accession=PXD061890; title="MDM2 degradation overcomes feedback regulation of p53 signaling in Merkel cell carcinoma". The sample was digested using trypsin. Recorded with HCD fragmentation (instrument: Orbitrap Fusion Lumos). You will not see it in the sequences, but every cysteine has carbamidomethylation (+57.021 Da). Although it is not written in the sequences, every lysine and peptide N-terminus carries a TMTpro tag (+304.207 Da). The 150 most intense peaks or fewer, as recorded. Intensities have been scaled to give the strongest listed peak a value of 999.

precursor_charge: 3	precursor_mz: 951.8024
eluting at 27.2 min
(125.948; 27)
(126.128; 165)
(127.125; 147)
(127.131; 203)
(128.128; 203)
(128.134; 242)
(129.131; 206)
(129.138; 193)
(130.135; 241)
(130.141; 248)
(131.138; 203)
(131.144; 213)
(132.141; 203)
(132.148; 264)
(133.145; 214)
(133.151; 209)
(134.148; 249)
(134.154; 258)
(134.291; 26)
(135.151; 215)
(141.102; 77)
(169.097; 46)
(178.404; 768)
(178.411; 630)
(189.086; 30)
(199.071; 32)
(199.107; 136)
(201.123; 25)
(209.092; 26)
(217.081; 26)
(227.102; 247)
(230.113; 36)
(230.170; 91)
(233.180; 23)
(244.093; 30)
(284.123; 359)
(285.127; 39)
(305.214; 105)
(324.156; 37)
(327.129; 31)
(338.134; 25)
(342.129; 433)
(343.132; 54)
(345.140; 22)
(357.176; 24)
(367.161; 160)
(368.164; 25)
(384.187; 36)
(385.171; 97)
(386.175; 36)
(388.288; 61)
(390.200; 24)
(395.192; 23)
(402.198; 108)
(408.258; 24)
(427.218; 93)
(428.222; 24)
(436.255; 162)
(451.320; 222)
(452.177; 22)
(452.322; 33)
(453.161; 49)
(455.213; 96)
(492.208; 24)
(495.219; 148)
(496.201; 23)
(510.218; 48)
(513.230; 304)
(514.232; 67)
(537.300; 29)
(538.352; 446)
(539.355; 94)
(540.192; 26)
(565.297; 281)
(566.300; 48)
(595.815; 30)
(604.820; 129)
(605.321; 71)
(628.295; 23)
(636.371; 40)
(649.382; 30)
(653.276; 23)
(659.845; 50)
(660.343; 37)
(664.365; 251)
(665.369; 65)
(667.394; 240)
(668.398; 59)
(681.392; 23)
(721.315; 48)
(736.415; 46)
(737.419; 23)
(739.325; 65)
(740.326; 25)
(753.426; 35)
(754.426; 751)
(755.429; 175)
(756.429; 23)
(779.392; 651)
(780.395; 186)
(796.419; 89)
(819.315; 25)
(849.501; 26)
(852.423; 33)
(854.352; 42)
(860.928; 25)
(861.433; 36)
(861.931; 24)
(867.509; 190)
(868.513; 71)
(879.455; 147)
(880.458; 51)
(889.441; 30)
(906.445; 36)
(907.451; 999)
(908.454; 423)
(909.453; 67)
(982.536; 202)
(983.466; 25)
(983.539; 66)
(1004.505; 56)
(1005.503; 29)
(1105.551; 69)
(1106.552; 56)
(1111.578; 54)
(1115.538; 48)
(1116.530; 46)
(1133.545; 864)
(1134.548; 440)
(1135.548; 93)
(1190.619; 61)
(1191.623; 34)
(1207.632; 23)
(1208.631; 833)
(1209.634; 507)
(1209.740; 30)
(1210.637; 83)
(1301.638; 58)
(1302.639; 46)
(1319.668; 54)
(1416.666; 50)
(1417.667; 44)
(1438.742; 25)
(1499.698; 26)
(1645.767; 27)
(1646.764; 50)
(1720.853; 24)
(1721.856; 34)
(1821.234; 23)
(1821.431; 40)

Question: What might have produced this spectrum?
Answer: MEVDQPEPADTQPEDISESK
Probability correct: 99%

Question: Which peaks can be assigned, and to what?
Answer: y1 +K at 451.320, y2 +S at 538.352, y3 +E at 667.394, y4 +S at 754.426, y5 +I at 867.509, y6 +D at 982.536, y7 +E at 1111.578, y8 +P at 1208.631, y8(2+) at 604.820, y13 at 1720.853, y13(2+) at 860.928, b1 +M at 436.255, b2 +E at 565.297, b3 +V at 664.365, b4 +D at 779.392, b5 +Q at 907.451, b6 +P at 1004.505, b7 +E at 1133.545, b9 +PA at 1301.638, b10 +D at 1416.666, b12 +TQ at 1645.767, y3-18 at 649.382, y4-18 at 736.415, y5-18 at 849.501, y8-18 at 1190.619, y8-18(2+) at 595.815, y9-17 at 1319.668, y9-18(2+) at 659.845, y13-17(2+) at 852.423, b5-18 at 889.441, b7-18 at 1115.538, b11-18 at 1499.698, a1 at 408.258, a2 at 537.300, a3 at 636.371, a5 at 879.455, a7 at 1105.551, PA-28 internal at 141.102, PA internal at 169.097, DT-28 internal at 189.086, DT-18 internal at 199.071, PE-28 internal at 199.107, IS internal at 201.123, PE-18 internal at 209.092, DT internal at 217.081, PE internal at 227.102, TQ internal at 230.113, DQ internal at 244.093, PAD internal at 284.123, PEP internal at 324.156, DTQ-18 internal at 327.129, PED internal at 342.129, DTQ internal at 345.140, PADT internal at 385.171, PEPA internal at 395.192, PEDI internal at 455.213, PEPAD internal at 510.218, PADTQ internal at 513.230, cleaved tag at 305.214, tag reporter at 126.128, tag reporter at 127.125, tag reporter at 127.131, tag reporter at 128.128, tag reporter at 128.134, tag reporter at 129.131, tag reporter at 129.138, tag reporter at 130.135, tag reporter at 130.141, tag reporter at 131.138, tag reporter at 131.144, tag reporter at 132.141, tag reporter at 132.148, tag reporter at 133.145, tag reporter at 133.151, tag reporter at 134.148, tag reporter at 134.154, tag reporter at 135.151, PAD internal 13C at 285.127, PED internal 13C at 343.132, PADT internal 13C at 386.175, y1 13C at 452.322, PADTQ internal 13C at 514.232, y2 13C at 539.355, b2 13C at 566.300, y8(2+) 13C at 605.321, y9-18(2+) 13C at 660.343, b3 13C at 665.369, y3 13C at 668.398, y4-18 13C at 737.419, y4 13C at 755.429, y4 13C2 at 756.429, b4 13C at 780.395, y13(2+) 13C at 861.433, y13(2+) 13C2 at 861.931, y5 13C at 868.513, a5 13C at 880.458, b5 13C at 908.454, b5 13C2 at 909.453, y6 13C at 983.539, b6 13C at 1005.503, a7 13C at 1106.552, b7 13C at 1134.548, b7 13C2 at 1135.548, y8-18 13C at 1191.623, y8 13C at 1209.634, y8 13C2 at 1210.637, b9 13C at 1302.639, b10 13C at 1417.667, b12 13C at 1646.764, y13 13C at 1721.856

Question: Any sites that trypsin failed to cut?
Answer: No site was missed.

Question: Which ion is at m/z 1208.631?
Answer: The peak at m/z 1208.631 is assigned to y8, which represents the last 8 residues (PEDISESK), charge 1+.

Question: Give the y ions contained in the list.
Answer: y1, y2, y3, y4, y5, y6, y7, y8 and y13.

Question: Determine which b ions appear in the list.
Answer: b1, b2, b3, b4, b5, b6, b7, b9, b10 and b12.